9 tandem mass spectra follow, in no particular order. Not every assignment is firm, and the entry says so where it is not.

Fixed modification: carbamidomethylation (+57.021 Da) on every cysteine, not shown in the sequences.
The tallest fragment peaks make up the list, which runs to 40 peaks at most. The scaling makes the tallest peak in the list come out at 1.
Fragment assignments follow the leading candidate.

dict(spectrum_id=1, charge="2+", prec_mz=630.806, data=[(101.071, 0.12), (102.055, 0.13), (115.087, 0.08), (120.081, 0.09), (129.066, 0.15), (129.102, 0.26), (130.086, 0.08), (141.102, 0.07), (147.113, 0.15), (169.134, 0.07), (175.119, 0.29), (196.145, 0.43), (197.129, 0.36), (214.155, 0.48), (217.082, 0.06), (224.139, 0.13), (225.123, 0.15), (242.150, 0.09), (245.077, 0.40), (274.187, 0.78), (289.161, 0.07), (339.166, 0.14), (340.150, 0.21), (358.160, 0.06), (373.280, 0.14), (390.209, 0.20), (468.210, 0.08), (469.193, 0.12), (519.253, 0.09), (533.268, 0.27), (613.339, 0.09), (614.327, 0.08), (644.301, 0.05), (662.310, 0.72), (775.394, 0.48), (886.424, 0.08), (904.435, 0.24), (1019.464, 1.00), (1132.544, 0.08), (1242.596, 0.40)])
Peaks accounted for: y1 +R 175.119, y2 +N 289.161, y3 +T 390.209, y4 +E(me) 533.268, y5 +E 662.310, y6 +L 775.394, y7 +E 904.435, y8 +D 1019.464, y9 +I 1132.544, b2 +QI 242.150, y5-H2O 644.301, y7-H2O 886.424, b2-H2O 224.139, b2-NH3 225.123, b3-H2O 339.166, b3-NH3 340.150, b4-H2O 468.210, b4-NH3 469.193, a1 101.071, a2 214.155, internal DE-CO 217.082, internal DE 245.077, internal IDE 358.160, imm. E 102.055
Proposed sequence: QIDELEE(me)TNR - likely, 70% or QIDELE(me)ETNR - unlikely, 20%
Neutral mass: 1259.597 Da

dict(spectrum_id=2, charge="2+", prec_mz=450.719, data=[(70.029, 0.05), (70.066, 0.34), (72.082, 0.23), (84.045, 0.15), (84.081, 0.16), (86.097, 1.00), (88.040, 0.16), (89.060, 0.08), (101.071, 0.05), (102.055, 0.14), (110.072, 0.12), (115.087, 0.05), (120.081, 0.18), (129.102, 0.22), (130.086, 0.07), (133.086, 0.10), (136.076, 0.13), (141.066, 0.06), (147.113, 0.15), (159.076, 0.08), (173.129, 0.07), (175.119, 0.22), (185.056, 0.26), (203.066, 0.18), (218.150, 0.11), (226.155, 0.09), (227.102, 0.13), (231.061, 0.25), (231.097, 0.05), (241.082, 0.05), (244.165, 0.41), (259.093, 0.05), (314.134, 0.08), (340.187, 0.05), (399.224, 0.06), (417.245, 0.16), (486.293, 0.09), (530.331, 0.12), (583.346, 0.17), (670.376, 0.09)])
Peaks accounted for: -
Proposed sequence: no confident match
Neutral mass: 899.423 Da

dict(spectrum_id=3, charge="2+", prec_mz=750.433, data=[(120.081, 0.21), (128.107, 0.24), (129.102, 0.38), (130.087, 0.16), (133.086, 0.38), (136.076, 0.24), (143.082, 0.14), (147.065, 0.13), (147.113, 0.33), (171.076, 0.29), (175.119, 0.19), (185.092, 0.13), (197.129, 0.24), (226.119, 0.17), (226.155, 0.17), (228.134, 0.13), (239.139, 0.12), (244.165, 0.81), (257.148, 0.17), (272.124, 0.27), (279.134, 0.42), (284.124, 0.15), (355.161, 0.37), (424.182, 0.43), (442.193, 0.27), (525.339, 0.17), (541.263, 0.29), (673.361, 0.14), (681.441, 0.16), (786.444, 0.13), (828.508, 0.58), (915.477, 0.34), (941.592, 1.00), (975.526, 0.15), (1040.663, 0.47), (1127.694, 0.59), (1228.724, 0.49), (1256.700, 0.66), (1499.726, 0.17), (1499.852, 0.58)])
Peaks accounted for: y1 +K 147.113, y2 +P 244.165, y5 +PLA 525.339, y6 +R 681.441, y7 +F 828.508, y8 +I 941.592, y9 +V 1040.663, y10 +S 1127.694, b2 +(+26)-SG 171.076, b3 +T 272.124, b9 975.526, b12 +PLA 1256.700, y1-H2O 129.102, y1-NH3 130.087, y2-H2O 226.155, b4-H2O 355.161, b5-H2O 442.193, b6-H2O 541.263, a2 143.082, p 1499.852, imm. F 120.081
Proposed sequence: (+26)-SGTTSVIFRPLAPK - likely, 80% or something unlisted - unlikely, 20%
Neutral mass: 1498.851 Da

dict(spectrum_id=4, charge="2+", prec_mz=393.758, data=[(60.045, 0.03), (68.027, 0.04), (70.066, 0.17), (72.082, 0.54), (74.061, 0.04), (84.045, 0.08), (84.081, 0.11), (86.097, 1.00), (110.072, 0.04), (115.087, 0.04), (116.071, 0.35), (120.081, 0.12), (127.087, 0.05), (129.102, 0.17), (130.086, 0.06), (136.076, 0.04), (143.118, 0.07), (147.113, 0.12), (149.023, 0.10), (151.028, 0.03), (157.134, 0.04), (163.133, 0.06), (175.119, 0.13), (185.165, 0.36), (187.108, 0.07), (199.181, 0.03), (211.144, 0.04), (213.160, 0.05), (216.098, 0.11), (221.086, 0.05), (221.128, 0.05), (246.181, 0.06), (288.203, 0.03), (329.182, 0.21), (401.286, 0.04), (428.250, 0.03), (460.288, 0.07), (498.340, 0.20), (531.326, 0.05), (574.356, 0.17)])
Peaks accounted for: y1 +K 147.113, y2 +V 246.181, y5 +TNL 574.356, b2 +VI 213.160, b4 +TN 428.250, y1-H2O 129.102, y1-NH3 130.086, a2 185.165, internal TN 216.098, internal ITN 329.182, imm. V 72.082, imm. T 74.061, imm. K-NH3 84.081, imm. L/I 86.097
Proposed sequence: VITNLVK - unlikely, 35% or something unlisted - likely, 65%
Neutral mass: 785.501 Da

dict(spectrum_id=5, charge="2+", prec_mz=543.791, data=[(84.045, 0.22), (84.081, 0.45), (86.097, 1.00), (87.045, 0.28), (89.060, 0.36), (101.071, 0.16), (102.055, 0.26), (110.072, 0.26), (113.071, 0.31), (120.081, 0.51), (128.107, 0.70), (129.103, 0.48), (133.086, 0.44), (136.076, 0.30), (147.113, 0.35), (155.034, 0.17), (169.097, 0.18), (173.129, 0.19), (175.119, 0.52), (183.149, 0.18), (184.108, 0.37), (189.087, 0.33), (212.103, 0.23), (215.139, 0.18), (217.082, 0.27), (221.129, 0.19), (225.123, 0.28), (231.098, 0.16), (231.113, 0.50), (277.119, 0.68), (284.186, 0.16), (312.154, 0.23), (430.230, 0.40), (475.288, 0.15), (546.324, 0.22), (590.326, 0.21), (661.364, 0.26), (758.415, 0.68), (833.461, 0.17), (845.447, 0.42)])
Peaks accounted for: y1 +K 147.113, y4 +SQI 475.288, y5 +A 546.324, b2 +(+26)-NA 212.103, y1-H2O 129.103, a1 113.071, a2 184.108, imm. Q-NH3 84.045, imm. K-NH3 84.081, imm. L/I 86.097, imm. Q 101.071
Proposed sequence: (+26)-NATDIASQIK - unlikely, 35% or something unlisted - likely, 65%
Neutral mass: 1085.567 Da

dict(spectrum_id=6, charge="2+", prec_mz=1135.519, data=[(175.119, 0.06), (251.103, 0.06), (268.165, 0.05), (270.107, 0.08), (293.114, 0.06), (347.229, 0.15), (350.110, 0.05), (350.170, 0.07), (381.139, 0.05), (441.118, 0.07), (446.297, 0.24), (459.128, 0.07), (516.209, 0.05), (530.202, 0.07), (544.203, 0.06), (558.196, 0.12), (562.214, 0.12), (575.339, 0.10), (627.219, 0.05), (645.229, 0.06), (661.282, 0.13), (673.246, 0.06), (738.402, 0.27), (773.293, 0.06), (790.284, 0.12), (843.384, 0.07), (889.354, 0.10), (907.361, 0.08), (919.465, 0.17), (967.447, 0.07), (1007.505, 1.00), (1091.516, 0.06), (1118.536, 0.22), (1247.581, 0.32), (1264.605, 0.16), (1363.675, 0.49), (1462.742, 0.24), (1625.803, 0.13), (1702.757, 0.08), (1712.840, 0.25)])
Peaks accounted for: y3 +SIK 347.229, y4 +V 446.297, y5 +E 575.339, y6 +Y 738.402, y9 +PGD 1007.505, y11 +QE 1264.605, y12 +V 1363.675, y13 +V 1462.742, y14 +Y 1625.803, y15 +S 1712.840, b5 459.128, b6 +V 558.196, b7 +S 645.229, b9 +YV 907.361, y10-H2O 1118.536, y11-NH3 1247.581, b5-H2O 441.118, b7-H2O 627.219, b8-H2O 790.284, b9-H2O 889.354, a6 530.202, internal SY 251.103, internal PGD 270.107, internal YE 293.114, internal VSY 350.170, internal PGDYE 562.214, internal PGDYEV 661.282
Proposed sequence: D(-h2o)GSCGVSYVVQEPGDYEVSIK - likely, 70% or DGS(-h2o)CGVSYVVQEPGDYEVSIK - unlikely, 15% or something unlisted - unlikely, 15%
Neutral mass: 2269.023 Da

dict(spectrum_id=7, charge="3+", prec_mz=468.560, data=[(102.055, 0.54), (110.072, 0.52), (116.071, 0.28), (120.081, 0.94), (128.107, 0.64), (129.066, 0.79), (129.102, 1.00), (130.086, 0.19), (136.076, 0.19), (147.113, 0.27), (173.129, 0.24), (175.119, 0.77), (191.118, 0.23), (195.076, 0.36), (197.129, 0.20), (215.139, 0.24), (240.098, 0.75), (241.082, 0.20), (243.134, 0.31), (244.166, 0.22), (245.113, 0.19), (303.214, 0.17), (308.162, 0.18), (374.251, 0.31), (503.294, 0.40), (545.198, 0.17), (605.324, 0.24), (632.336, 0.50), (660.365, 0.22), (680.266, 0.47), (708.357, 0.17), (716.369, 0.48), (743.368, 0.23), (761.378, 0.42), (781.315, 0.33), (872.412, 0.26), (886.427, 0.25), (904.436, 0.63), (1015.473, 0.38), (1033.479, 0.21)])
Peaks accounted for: y1 +R 175.119, y2 +K 303.214, y3 +A 374.251, y4 +E 503.294, y5 +E 632.336, y6 +E 761.378, y7 +E(me) 904.436, y8 +E 1033.479, y5-NH3(2+) 308.162, y6-H2O 743.368, y7-H2O 886.427, y8-H2O 1015.473, b2-H2O 240.098, b2-NH3 241.082, a1 102.055
Proposed sequence: EQLEE(me)EEEAKR - probable, 90%
Chemical formula: C57H94N16O25
Monoisotopic mass: 1402.6576 Da
Intensity explained: 39%
Taxon: Mus musculus
Neutral mass: 1402.658 Da

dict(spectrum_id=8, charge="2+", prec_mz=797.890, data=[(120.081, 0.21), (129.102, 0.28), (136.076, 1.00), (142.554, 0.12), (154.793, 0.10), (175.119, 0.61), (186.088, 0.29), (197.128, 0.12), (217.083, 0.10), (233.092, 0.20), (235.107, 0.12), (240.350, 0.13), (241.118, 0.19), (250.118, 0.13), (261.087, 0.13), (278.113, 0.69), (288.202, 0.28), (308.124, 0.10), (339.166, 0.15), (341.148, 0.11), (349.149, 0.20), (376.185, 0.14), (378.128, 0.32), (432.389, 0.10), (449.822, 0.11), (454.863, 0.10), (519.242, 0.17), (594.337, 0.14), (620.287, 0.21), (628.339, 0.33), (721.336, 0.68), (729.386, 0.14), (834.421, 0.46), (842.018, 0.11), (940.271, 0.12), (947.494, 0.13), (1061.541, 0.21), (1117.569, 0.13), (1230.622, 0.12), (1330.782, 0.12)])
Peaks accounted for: y3 +DNK 376.185, y4 +E(me) 519.242, y5 +T 620.287, y6 +T 721.336, y7 +I 834.421, y8 +I 947.494, y9 +N 1061.541, b2 +YN 278.113, b3 +A 349.149, y1-H2O 129.102, b2-NH3 261.087, a2 250.118, internal NA 186.088, imm. Y 136.076
Proposed sequence: YNANANIITTE(me)DNK - probable, 90%
Chemical formula: C67H107N19O26
Monoisotopic mass: 1593.7635 Da
Intensity explained: 52%
Taxon: Mus musculus
Neutral mass: 1593.765 Da

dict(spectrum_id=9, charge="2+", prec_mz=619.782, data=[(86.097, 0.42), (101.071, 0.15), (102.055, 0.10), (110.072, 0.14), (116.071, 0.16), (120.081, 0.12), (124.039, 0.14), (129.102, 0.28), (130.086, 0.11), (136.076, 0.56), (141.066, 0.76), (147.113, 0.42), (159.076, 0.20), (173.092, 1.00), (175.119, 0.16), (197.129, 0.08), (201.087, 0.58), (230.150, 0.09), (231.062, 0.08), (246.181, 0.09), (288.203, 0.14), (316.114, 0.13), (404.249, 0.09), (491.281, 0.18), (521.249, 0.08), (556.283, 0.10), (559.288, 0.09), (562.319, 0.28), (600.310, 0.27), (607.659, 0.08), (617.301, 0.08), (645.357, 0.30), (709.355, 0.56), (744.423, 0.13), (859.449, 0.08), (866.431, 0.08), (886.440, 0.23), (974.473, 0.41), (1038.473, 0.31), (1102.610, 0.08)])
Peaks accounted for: y1 +K 147.113, y2 +V 246.181, y4 +GT 404.249, y5 +S 491.281, y6 +A 562.319, y7 +M(ox) 709.355, y10 +DDV 1038.473, b2 +GE(me) 201.087, b3 +D 316.114, y1-H2O 129.102, y1-NH3 130.086, y7-CH4SO 645.357, y8-CH4SO 744.423, y9-CH4SO 859.449, y10-CH4SO 974.473, a2 173.092, internal AS-H2O 141.066, internal AS 159.076, internal DD 231.062
Proposed sequence: GE(me)DDVM(ox)ASGTVK - probable, 90%
Chemical formula: C49H83N13O22S
Monoisotopic mass: 1237.5496 Da
Intensity explained: 64%
Taxon: Mus musculus
Neutral mass: 1237.549 Da

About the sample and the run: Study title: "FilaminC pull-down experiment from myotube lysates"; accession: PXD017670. Species listed for the study: Homo sapiens and Mus musculus. Pull-down study testing whether FILIP1 and other myotube proteins bind differently to two filamin C (FLNc) fragments. His-tagged FLNc domains 1-3 and domains 18-21 on Ni-NTA beads were used as bait in lysates of differentiated mouse C2 myotubes, with empty beads as control; one gel band per lane was analysed. The digestion used trypsin. Mass spectrometer used: Q Exactive. These are deconvoluted peaks, so an ion of higher charge, the precursor included, can appear at its 1+ m/z.